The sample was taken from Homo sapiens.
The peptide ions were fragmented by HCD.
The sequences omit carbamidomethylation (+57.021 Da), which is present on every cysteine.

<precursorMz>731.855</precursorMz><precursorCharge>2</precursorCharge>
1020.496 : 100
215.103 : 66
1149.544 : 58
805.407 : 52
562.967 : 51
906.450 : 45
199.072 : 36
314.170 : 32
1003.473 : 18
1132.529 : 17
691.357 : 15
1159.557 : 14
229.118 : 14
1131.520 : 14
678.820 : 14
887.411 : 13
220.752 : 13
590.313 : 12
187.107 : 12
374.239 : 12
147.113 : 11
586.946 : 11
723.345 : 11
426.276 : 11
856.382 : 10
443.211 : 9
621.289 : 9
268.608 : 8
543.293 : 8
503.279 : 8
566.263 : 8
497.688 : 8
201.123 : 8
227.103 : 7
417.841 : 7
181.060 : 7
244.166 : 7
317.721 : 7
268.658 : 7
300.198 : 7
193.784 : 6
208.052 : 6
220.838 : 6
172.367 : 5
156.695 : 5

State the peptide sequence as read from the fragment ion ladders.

The neutral mass calculated from the precursor m/z 731.855 and charge 2+ is 1461.695 Da.

y-ion ladder, read starting at the C-terminus, from H2O plus a proton (19.018):
y1 147.113: +128.095 = K
y 374.239: +227.126 = maybe A + R, or L/I + N, or Q + V; order not shown
y 503.279: +129.040 = E
y 590.313: +87.034 = S
y 691.357: +101.044 = T
y 805.407: +114.050 = N
y 906.450: +101.043 = T
y 1020.496: +114.046 = N
y 1149.544: +129.048 = E
The whole peptide (MH+) lies 313.16 above the last y ion, matching an unread stretch

b ions read from the N-terminal end; the starting point is a proton (1.007):
b2 215.103: +214.096 = maybe D + V; order not shown
b3 314.170: +99.067 = V
b4 443.211: +129.041 = E

From these steps alone: [gap 214.096]VENTNTSE[gap 227.126]K.

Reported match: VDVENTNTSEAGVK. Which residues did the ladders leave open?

The gap of 214.096 is VD, calculated 214.095.
The gap of 227.126 is AGV, calculated 227.127.
Peptide mass: 1461.695 Da (calculated).

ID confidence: almost certain, 99%
Marked peaks:
147.11 → y1
187.11 → a2
201.12 → int. VE-28
215.10 → b2
229.12 → int. VE
314.17 → b3
374.24 → y4
443.21 → b4
503.28 → y5
566.26 → y11-18^2
590.31 → y6
691.36 → y7
723.35 → parent-17^2
805.41 → y8
856.38 → b8-17
906.45 → y9
1003.47 → y10-17
1020.50 → y10
1131.52 → y11-18
1132.53 → y11-17
1149.54 → y11